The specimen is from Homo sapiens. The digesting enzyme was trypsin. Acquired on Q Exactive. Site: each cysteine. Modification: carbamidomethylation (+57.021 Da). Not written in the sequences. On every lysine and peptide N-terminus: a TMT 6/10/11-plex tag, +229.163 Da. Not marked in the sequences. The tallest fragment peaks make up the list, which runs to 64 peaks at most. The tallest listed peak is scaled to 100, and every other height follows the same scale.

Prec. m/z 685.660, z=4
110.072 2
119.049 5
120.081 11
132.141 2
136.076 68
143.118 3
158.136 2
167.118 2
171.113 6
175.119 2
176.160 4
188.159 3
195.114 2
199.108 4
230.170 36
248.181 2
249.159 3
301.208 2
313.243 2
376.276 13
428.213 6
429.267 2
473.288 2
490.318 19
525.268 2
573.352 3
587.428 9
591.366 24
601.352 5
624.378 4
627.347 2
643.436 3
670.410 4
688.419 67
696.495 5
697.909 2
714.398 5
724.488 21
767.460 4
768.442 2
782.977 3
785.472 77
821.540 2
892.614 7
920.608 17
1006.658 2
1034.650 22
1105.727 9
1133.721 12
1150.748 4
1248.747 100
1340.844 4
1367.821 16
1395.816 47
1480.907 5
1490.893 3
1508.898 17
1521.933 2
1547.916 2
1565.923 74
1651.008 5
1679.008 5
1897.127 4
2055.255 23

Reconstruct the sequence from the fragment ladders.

With m/z 685.660 and charge 4+, the precursor has a neutral mass of 2738.611 Da.

Here is the y series, read from the C-terminus and starting from water plus a proton (19.018):
y1 376.276: +357.258 = K(+229.16)
y2 490.318: +114.042 = N
y3 591.366: +101.048 = T
y4 688.419: +97.053 = P
y5 785.472: +97.053 = P
Gap between the last y ion and the whole peptide (MH+): 1954.15 = a stretch that the mass alone does not identify

Stepping through the b ions from the N-terminus, beginning from a proton (1.007):
b1 587.428: +586.421 = K(+229.16) with the terminal +229.16
b2 724.488: +137.060 = H
b3 821.540: +97.052 = P
b4 920.608: +99.068 = V
b5 1034.650: +114.042 = N
b6 1133.721: +99.071 = V
b7 1248.747: +115.026 = D
b8 1395.816: +147.069 = F
b9 1508.898: +113.082 = L/I
b10 1565.923: +57.025 = G
b11 1679.008: +113.085 = L/I

Between the cleavages of b 1679.008 and y 785.472, by the precursor mass: 276.15 = perhaps L/I + Y (order unknown)

Combined: KHPVNVDFLGL<276.15>PPTNK. These steps give only the mass of each gap. Any L could be I.

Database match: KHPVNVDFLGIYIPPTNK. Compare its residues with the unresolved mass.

276.15 = YI (calculated 276.147)
The peptide's calculated mass is 2738.609 Da.

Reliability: confident, 99%
Labelled peaks:
376.276,y1
490.318,y2
591.366,y3
688.419,y4
785.472,y5
587.428,b1
724.488,b2
821.540,b3
920.608,b4
1034.650,b5
1133.721,b6
1248.747,b7
1395.816,b8
1508.898,b9
1565.923,b10
1679.008,b11
473.288,y2-NH3
573.352,y3-H2O
670.410,y4-H2O
767.460,y5-H2O
768.442,y5-NH3
1490.893,b9-H2O
1547.916,b10-H2O
696.495,a2
892.614,a4
1006.658,a5
1105.727,a6
1367.821,a8
1480.907,a9
1651.008,a11
143.118,internal-LG-CO
167.118,internal-PP-CO
171.113,internal-LG
195.114,internal-PP
199.108,internal-PT
428.213,internal-VNVD
525.268,internal-PVNVD
110.072,immonium H
120.081,immonium F
136.076,immonium Y
230.170,cleaved tag